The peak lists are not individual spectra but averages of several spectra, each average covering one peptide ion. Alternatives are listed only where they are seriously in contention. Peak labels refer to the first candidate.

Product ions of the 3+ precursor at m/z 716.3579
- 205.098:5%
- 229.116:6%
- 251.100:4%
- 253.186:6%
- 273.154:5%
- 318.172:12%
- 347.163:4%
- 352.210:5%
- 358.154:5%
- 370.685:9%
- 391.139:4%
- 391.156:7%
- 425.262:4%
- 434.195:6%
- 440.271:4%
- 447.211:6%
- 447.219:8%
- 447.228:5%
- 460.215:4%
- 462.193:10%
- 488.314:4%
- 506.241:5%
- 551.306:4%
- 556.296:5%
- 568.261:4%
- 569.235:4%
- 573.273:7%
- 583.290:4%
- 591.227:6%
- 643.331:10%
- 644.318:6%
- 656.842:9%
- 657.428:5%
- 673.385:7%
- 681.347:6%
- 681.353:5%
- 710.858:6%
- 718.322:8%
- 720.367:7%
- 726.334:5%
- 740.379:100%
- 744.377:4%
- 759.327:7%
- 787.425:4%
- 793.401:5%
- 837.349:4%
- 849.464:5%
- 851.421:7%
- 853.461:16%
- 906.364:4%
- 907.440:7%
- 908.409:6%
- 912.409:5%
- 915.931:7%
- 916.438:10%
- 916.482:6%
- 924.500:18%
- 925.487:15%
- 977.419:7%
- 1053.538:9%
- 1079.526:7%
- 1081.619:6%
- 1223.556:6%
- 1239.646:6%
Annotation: 740.38 (y6), 924.50 (y8), 853.46 (y7), 318.17 (b3), 643.33 (y5), 462.19 (internal DFQA), 1053.54 (y9), 370.69 (y6²⁺), 391.16 (internal DFQ), 977.42 (b9-H2O), 434.20 (internal FQAS), 229.12 (internal VE), 908.41 (b8), 710.86 (y13-H2O²⁺), 1223.56 (b11), 1239.65 (y11), 556.30 (y4), 358.15 (internal LED), 793.40 (y14²⁺), 205.10 (b2), 447.23 (b4), 837.35 (b7), 347.16 (internal FQA), 425.26 (y3)
Shortlist: {"GFLEDFQASVEALPSMLHR": 0.99}
Modifications: none; Monoisotopic mass: 2146.0517 Da; Cleavages seen: 13 of 18; Residues whose order the peaks leave open: G1-F2, F6-Q7, S9-V10, L17-R19

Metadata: The sample derives from Zea mays. Which fragmentation method? CID.